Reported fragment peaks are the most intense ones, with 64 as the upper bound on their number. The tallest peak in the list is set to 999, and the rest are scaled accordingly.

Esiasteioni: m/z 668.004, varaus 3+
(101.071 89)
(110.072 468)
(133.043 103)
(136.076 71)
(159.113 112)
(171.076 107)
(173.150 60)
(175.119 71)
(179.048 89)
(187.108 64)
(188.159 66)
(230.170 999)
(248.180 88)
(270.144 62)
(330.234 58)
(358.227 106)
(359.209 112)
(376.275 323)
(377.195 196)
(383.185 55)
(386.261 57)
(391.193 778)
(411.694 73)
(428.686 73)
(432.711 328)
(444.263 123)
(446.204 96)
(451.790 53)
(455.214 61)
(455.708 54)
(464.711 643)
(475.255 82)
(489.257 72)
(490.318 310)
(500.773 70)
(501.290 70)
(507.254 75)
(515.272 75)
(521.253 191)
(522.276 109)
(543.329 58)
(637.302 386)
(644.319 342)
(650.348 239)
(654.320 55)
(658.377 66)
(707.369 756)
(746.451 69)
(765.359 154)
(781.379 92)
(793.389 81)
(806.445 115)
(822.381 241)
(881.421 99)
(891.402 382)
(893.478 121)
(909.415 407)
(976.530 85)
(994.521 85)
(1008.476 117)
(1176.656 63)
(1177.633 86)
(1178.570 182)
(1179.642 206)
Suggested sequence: (tmt)-EYDQGSVTSVGC(cam)NK(tmt)
Chance of being right: 99%
PTMs: a TMT 6/10/11-plex tag on the N-terminus, carbamidomethylation on C12 and a TMT 6/10/11-plex tag on K14 | Theoretical neutral mass: 2000.9879 Da | Explained intensity: 47% | Observed mass: 2000.990 Da | Order not shown by the fragments: none
Fragment matches: 376.275 -> y1 +K(tmt) | 490.318 -> y2 +N | 650.348 -> y3 +C(cam) | 707.369 -> y4 +G | 806.445 -> y5 +V | 893.478 -> y6 +S | 994.521 -> y7 +T | 359.209 -> b1 +(tmt)-E | 522.276 -> b2 +Y | 637.302 -> b3 +D | 765.359 -> b4 +Q | 822.381 -> b5 +G | 909.415 -> b6 +S | 1008.476 -> b7 +V | 891.402 -> b6-H2O | 881.421 -> a6 | 101.071 -> Q immonium | 133.043 -> C(cam) immonium | 136.076 -> Y immonium | 230.170 -> cleaved tag

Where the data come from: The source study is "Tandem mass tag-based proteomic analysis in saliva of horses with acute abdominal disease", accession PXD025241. The sample originates from Equus caballus. Sample conditions: material: saliva; mixed conditions: acute abdominal disease and healthy horses with pooled internal standard. The peptides result from digestion with trypsin. Which instrument? Q Exactive Plus.